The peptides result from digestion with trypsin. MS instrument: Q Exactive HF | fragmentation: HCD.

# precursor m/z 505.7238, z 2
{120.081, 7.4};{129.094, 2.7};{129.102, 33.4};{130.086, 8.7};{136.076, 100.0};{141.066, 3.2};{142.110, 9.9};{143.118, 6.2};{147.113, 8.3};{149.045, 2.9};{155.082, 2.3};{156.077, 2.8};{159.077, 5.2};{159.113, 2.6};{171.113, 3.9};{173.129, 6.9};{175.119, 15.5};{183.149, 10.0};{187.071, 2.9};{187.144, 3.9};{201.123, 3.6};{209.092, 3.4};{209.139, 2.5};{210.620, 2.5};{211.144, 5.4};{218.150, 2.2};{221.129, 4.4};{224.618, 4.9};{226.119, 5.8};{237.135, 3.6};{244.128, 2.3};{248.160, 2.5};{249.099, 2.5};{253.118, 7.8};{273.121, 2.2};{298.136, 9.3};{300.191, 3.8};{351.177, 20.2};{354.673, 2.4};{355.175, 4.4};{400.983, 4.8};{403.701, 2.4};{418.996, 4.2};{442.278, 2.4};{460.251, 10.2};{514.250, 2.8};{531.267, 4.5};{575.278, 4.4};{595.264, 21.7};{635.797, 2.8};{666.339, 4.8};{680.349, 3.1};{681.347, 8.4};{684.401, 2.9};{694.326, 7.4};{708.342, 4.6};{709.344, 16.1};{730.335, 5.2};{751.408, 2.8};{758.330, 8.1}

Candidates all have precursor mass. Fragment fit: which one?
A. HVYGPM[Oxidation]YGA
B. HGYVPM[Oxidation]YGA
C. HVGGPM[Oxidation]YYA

Candidate C. Matches among the b and y ions: 1 for A, 0 for B and 7 for C.

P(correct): 0.95
Annotated peaks:
* 136.08 = imm. Y
* 209.14 = a2
* 224.62 = b5(2+)
* 237.14 = b2
* 253.12 = y2
* 298.14 = b6(2+)
* 351.18 = b4
* 531.27 = b6-64
* 595.26 = b6
* 694.33 = b7-64
* 730.34 = a7
* 758.33 = b7